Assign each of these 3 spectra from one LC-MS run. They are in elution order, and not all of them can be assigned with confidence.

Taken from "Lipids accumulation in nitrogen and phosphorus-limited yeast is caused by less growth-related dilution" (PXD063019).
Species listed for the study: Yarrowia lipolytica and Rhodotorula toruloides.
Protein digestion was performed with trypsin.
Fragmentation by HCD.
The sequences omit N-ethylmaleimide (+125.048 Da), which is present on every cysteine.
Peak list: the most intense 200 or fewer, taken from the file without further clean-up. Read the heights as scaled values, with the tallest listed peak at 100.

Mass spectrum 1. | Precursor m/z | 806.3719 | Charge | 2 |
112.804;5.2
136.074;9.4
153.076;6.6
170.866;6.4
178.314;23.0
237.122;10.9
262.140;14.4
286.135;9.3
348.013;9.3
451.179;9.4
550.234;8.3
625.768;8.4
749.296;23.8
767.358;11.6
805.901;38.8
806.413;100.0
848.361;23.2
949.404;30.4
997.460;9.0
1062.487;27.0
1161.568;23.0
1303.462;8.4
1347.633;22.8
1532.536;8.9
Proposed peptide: YTGEVLTVGEN[Deamidated]GEDK
Probability: 0.90
PTMs: deamidation on N11
Monoisotopic mass: 1610.7312 Da
Precursor mass error: -1.2 ppm
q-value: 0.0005
Observed mass: 1610.729 Da
Interpreted peaks: 949.404: y9; 1062.487: y10; 749.296: y7; 848.361: y8; 1161.568: y11; 1347.633: y13; 262.140: y2; 237.122: a2; 136.074: imm. Y; 451.179: b4

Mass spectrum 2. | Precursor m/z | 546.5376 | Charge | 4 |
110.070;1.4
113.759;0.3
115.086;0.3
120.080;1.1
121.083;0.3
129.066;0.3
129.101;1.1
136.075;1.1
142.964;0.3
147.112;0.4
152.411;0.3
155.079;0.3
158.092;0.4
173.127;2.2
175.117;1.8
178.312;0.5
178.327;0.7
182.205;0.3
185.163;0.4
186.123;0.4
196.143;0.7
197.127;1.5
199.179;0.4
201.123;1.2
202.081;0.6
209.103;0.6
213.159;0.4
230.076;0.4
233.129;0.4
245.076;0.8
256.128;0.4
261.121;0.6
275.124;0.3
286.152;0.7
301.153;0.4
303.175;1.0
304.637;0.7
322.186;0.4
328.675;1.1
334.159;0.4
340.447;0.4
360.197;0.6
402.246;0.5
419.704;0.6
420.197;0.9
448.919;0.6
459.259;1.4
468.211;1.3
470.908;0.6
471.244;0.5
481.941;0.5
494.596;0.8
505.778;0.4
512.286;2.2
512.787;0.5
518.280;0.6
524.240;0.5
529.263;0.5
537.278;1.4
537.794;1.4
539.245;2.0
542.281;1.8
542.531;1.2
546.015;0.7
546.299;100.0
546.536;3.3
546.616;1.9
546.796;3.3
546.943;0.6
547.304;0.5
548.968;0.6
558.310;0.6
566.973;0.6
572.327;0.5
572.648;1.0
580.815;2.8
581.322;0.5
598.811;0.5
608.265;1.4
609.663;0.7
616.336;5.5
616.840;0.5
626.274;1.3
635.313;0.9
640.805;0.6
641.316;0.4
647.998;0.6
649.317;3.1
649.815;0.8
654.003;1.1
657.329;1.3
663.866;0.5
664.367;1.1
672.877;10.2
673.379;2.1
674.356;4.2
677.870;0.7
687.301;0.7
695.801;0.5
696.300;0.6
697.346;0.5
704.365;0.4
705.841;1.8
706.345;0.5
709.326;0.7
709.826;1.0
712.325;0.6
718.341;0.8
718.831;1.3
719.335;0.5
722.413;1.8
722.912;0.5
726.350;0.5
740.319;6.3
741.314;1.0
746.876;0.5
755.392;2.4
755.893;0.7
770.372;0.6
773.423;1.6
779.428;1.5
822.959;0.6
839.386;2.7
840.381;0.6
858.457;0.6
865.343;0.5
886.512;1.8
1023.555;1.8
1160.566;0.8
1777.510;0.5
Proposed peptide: QID[Dehydrated]EASNVLAHHLVQSGVQR
Probability: 0.50
Also possible: QIDE[Dehydrated]ASNVLAHHLVQSGVQR [0.30]; QIDEAS[Dehydrated]NVLAHHLVQSGVQR [0.10]
Observed mass: 2182.121 Da
Interpreted peaks (first sequence): 672.877: y12^2+; 740.319: b7; 616.336: y11^2+; 674.356: y6; 546.536: prec^4+; 649.317: b12^2+; 580.815: y10^2+; 839.386: b8; 755.392: b14^2+; 512.286: y9^2+; 673.379: y12^2+ isotope; 539.245: b5; 175.117: y1; 886.512: y8; 722.413: y13^2+; 542.281: prec-NH3^4+; 1023.555: y9; 773.423: y7; 779.428: y14^2+; 110.070: imm. H; 459.259: y4; 608.265: b6-H2O; 468.211: b4; 626.274: b6; 657.329: y6-NH3; 542.531: prec-NH3^4+ isotope; 664.367: y12-NH3^2+; 328.675: y6-H2O^2+; 303.175: y2; 572.648: y16^3+; 649.815: b12^2+ isotope; 1160.566: b11; 755.893: b14^2+ isotope; 286.152: y2-NH3; 202.081: int. SN; 712.325: a7; 647.998: y18^3+; 640.805: b12-NH3^2+; 548.968: y15^3+; 858.457: y16^2+; 470.908: b13^3+; 209.103: int. AH; 448.919: y12^3+; 822.959: y15^2+; 402.246: y3; 663.866: y12-H2O^2+; 529.263: y5-NH3; 697.346: b13-NH3^2+; 746.876: b14-NH3^2+; 722.912: y13^2+ isotope; 471.244: b13^3+ isotope; 616.840: y11^2+ isotope; 512.787: y9^2+ isotope; 581.322: y10^2+ isotope; 481.941: y13^3+; 213.159: int. VL; 322.186: int. LAH; 185.163: int. VL-CO; 158.092: y1-NH3; 275.124: int. HH

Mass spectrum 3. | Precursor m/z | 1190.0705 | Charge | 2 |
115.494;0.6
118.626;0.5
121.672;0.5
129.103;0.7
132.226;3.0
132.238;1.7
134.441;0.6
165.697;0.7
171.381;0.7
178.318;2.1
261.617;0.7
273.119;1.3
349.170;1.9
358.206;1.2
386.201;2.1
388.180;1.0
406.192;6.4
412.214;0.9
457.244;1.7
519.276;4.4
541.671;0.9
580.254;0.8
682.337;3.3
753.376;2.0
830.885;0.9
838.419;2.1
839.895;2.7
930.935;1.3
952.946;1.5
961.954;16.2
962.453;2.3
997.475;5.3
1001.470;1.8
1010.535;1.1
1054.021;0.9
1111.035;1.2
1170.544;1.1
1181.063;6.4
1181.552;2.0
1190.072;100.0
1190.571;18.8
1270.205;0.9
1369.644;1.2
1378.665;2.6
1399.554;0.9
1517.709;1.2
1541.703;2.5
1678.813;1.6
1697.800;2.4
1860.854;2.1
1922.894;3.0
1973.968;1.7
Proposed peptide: ASNIAPFHYSH[Oxidation]QGSLAYIGSDK
Probability: 0.70
Observed mass: 2378.126 Da
Interpreted peaks: 1190.072: prec^2+; 1190.571: prec^2+ isotope; 961.954: y17^2+; 406.192: y4; 1181.063: prec-H2O^2+; 997.475: y18^2+; 519.276: y5; 682.337: y6; 1922.894: y17; 839.895: y15^2+; 1378.665: y13; 1541.703: y14; 1697.800: b16; 962.453: y17^2+ isotope; 386.201: b4; 1860.854: b17; 838.419: b8; 753.376: y7; 349.170: y3; 1001.470: b9; 1973.968: b18; 457.244: b5; 952.946: y17-H2O^2+; 273.119: b3; 930.935: b17^2+; 1111.035: y20^2+; 1369.644: b12; 358.206: a4; 388.180: y4-H2O; 1054.021: y19^2+; 830.885: y15-H2O^2+; 129.103: y1-H2O